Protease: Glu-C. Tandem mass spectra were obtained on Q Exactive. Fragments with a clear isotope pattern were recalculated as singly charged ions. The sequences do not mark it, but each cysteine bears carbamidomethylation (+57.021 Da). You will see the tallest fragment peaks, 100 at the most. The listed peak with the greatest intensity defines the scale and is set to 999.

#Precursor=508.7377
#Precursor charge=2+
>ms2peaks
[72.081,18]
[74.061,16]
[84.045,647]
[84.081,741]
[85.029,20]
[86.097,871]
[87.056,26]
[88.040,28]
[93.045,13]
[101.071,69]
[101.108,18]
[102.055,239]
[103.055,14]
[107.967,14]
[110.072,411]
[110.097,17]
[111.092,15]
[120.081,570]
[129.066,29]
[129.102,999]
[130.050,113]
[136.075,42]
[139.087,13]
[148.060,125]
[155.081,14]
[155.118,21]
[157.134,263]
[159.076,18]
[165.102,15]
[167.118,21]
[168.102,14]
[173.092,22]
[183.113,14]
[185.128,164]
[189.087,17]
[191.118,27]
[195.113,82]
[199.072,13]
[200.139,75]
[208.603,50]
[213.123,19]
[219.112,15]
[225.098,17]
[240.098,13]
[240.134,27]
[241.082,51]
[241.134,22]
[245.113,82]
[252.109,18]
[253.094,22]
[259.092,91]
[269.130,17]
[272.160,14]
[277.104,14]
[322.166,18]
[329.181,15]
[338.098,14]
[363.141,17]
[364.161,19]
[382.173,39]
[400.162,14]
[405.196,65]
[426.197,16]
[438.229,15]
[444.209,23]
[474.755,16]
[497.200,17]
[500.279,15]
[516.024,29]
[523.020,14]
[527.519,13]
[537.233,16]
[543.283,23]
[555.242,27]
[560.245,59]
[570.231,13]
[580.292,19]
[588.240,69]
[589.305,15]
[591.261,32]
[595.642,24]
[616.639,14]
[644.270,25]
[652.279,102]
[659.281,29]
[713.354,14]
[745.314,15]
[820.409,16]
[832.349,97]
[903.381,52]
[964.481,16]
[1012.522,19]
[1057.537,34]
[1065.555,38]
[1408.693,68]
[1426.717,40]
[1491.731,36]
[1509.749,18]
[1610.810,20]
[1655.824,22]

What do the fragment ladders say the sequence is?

The precursor's neutral mass is 1015.461 Da, given m/z 508.7377 and charge 2+.

Take water plus a proton (19.018) as the start and read the y series from the C-terminus:
y1 148.060: +129.042 = E
y2 245.113: +97.053 = P
y3 382.173: +137.060 = H
y4 497.200: +115.027 = D
y5 644.270: +147.070 = F
y6 745.314: +101.044 = T
y7 832.349: +87.035 = S
y8 903.381: +71.032 = A
Beyond the last y ion, up to the whole peptide (MH+): 113.09 = L/I

For the b series, read from the N-terminus and start from a proton (1.007):
b2 185.128: +184.121 = a mass that would fit A + L/I
b3 272.160: +87.032 = S

Calculated mass 1015.461 Da; matched peptide IASTFDHPE. Note that the steps do not separate L from I.

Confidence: very strong
Peaks accounted for: 74.061 -> imm. T, 84.045 -> imm. E-H2O, 86.097 -> imm. L/I, 88.040 -> imm. D, 102.055 -> imm. E, 110.072 -> imm. H, 120.081 -> imm. F, 130.050 -> y1-H2O, 148.060 -> y1, 157.134 -> a2, 167.118 -> b2-H2O, 185.128 -> b2, 240.098 -> y4-H2O^2, 245.113 -> y2, 272.160 -> b3, 364.161 -> y3-H2O, 382.173 -> y3, 400.162 -> internal-FDH, 497.200 -> y4, 644.270 -> y5, 745.314 -> y6, 832.349 -> y7, 903.381 -> y8